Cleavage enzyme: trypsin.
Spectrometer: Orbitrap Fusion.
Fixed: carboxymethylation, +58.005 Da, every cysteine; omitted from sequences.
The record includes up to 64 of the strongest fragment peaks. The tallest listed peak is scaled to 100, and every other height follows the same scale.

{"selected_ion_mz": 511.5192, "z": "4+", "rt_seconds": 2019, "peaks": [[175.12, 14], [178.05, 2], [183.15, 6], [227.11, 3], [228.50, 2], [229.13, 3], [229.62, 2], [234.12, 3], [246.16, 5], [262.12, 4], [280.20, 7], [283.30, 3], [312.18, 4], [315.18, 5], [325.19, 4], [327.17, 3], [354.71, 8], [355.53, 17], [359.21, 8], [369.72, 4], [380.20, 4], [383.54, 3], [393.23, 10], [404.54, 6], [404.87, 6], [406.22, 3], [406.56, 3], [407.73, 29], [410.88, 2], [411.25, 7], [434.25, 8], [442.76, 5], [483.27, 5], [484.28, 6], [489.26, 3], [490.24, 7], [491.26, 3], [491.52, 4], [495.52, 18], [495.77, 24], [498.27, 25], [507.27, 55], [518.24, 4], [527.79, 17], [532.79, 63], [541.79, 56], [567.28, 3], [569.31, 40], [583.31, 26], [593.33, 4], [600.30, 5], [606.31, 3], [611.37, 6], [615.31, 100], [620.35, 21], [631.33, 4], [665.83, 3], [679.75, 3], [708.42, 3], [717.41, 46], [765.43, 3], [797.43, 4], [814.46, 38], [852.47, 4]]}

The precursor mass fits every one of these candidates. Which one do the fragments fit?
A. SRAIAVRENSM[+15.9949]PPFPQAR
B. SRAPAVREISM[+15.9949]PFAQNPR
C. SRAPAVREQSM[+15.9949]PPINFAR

Best fit: C

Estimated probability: 0.99
Peak identities: 615.31 [b11²⁺], 532.79 [b10-H2O²⁺], 541.79 [b10²⁺], 507.27 [y4], 717.41 [y6], 569.31 [int(PPINF)], 814.46 [y7], 407.73 [y7²⁺], 498.27 [b9²⁺], 495.77 [prec-CH4SO⁴⁺ isotope], 620.35 [y5], 495.52 [prec-CH4SO⁴⁺], 175.12 [y1], 393.23 [y3], 434.25 [b8²⁺], 359.21 [y6²⁺], 490.24 [y4-NH3], 315.18 [b3], 483.27 [b5], 246.16 [y2], 325.19 [int(PIN)], 797.43 [y7-NH3], 369.72 [b7²⁺], 262.12 [int(NF)], 227.11 [b2-NH3], 234.12 [int(NF-CO)], 489.26 [y4-H2O], 229.13 [y2-NH3], 606.31 [b11-H2O²⁺]